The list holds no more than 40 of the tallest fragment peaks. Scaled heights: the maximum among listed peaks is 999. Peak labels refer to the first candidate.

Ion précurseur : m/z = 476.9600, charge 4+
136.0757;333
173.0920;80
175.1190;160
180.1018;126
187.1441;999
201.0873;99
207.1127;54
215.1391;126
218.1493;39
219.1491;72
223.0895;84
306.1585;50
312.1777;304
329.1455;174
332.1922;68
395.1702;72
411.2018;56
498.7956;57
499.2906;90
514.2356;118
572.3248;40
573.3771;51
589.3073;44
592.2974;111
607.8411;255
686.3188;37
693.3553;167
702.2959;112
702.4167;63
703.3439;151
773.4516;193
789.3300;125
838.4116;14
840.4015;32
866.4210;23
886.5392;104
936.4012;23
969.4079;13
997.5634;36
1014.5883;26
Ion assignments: 136.0757 (Imm-Y) | 175.1190 (y1) | 312.1777 (y2) | 395.1702 (y7^2) | 514.2356 (y4) | 589.3073 (b5) | 686.3188 (b6-NH3) | 702.2959 (y6) | 703.3439 (b6) | 789.3300 (y7) | 866.4210 (b7) | 936.4012 (y8) | 969.4079 (b8)
Call: FGRDLNYCFSGMSDHR [almost certain, 99%]
Formula: C81H117N25O25S2; Precursor mass error: +0.8 ppm; Cleavages seen: 9 of 15; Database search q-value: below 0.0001; Observed mass: 1903.811 Da; Stretches of unproven order: F1-L5, G11-M12, S13-D14
Looks chimeric with: TIAEQLAEKINAK, 3+, precursor 476.94. Ions: 215.1391 (b2) | 218.1493 (y2) | 332.1922 (y3) | 702.4167 (y6) | 773.4516 (y7) | 886.5392 (y8) | 1014.5883 (y9)

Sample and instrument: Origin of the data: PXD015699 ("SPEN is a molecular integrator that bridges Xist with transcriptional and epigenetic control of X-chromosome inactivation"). The biological material was derived from Mus musculus. Experimental condition: material: nuclear extract; extract: GFP-trap immunoprecipitate. The digesting enzyme was trypsin. Fragmentation: HCD; instrument: Q Exactive HF-X.